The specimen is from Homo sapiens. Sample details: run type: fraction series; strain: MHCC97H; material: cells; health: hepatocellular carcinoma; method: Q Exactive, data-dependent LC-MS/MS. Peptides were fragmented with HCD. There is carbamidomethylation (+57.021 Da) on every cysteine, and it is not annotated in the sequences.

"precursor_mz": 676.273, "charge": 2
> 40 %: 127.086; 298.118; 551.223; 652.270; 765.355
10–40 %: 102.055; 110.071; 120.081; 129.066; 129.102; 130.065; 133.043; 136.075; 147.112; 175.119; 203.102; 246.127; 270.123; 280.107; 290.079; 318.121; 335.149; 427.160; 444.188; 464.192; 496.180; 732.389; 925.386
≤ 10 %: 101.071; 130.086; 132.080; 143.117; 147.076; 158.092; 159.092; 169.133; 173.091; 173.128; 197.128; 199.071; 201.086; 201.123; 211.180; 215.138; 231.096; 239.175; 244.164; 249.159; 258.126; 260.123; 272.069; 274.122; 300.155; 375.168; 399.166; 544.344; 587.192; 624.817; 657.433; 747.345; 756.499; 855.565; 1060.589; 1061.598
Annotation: [(101.071, "imm. Q"), (102.055, "imm. E"), (133.043, "imm. C(cam)"), (158.092, "y1-NH3"), (159.092, "imm. W"), (175.119, "y1"), (197.128, "internal LT-H2O"), (215.138, "internal LT"), (246.127, "internal CL-CO"), (270.123, "a2"), (272.069, "internal EC-H2O"), (274.122, "internal CL"), (280.107, "b2-H2O"), (290.079, "internal EC"), (298.118, "b2"), (318.121, "y2-NH3"), (335.149, "y2"), (375.168, "internal CLT"), (399.166, "a3"), (427.160, "b3"), (464.192, "y3"), (551.223, "y4"), (587.192, "b4"), (652.270, "y5"), (747.345, "y6-H2O"), (765.355, "y6"), (925.386, "y7")]
Assignment: (-17.03)-QWECLTSECR
Confidence: firm
PTMs: cyclisation to pyroglutamate on the N-terminus; Calculated monoisotopic mass: 1350.5333 Da; Intensity explained: 60%; Protein: Proteasome adapter and scaffold protein ECM29 (ECPAS, Q5VYK3)